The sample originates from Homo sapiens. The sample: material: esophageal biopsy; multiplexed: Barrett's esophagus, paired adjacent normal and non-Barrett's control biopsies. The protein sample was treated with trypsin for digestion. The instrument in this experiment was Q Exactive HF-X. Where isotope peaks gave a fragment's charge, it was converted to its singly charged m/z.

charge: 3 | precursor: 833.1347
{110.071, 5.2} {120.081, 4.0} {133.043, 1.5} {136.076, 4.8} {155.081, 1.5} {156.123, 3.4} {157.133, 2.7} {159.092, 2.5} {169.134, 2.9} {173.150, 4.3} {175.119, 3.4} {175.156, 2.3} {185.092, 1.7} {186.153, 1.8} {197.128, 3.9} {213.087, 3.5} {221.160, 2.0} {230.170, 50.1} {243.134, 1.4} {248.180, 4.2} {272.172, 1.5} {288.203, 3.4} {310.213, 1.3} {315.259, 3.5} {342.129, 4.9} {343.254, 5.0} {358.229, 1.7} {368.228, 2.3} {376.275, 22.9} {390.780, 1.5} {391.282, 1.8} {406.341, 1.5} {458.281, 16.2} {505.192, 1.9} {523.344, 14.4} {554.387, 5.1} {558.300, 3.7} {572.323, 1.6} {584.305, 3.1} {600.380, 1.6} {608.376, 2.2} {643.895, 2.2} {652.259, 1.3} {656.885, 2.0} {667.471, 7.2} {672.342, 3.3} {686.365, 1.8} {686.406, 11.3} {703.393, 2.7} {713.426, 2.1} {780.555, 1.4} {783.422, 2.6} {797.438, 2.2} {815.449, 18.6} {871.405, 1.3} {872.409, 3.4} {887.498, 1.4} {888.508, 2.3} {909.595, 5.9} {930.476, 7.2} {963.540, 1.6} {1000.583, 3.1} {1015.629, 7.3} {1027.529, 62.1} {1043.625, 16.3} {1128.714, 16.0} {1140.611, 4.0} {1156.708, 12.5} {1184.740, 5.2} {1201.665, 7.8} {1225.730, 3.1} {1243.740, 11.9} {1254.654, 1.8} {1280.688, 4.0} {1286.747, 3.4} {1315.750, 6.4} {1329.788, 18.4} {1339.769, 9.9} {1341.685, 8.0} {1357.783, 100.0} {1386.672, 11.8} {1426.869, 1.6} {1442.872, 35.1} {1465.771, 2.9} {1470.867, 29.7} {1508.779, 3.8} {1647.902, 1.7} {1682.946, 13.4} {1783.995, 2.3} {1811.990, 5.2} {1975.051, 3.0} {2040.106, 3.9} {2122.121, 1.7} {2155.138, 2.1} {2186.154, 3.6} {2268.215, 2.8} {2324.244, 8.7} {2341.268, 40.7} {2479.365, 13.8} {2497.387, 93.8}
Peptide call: [TMT6plex]-LDNNK[TMT6plex]ISNIPDEYFK[TMT6plex]
Conf.: 99%
Modified residues: a TMT 6/10/11-plex tag on the N-terminus, a TMT 6/10/11-plex tag on K5 and a TMT 6/10/11-plex tag on K15; Molecular formula: C105[13C]12H184N23[15N]3O33; Precursor error: -0.4 ppm; Share of listed intensity explained: 73%; From protein: Lumican (LUM, P51884); Protein positions: 212-226; Specificity: one end was not made by the enzyme; Residues the ladder does not order: none
Explained peaks: b(8) (1357.783) | precursor (2497.387) | y(6) (1027.529) | whole tag (230.170) | a(9) (1442.872) | b(9) (1470.867) | y(1) (376.275) | y(4) (815.449) | a(8) (1329.788) | b(5) (1043.625) | b(2) (458.281) | a(6) (1128.714) | y(2) (523.344) | b(11) (1682.946) | b(6) (1156.708) | b(7) (1243.740) | y(3) (686.406) | b(8)-H2O (1339.769) | y(9) (1341.685) | a(5) (1015.629) | y(5) (930.476) | b(12) (1811.990) | b(1) (343.254) | internal PDE (342.129) | immonium Y (136.076) | immonium F (120.081) | y(7) (1140.611) | y(13) (2040.106) | a(1) (315.259) | internal PD (213.087) | b(7)-H2O (1225.730) | b(13) (1975.051) | a(12) (1783.995) | y(4)-H2O (797.438) | y(14) (2155.138) | internal PDEY (505.192) | y(8) (1254.654) | b(4) (686.365) | b(14) (2122.121) | internal PD-CO (185.092) | b(3) (572.323) | y(12)++ (963.540) | internal PDEYF (652.259)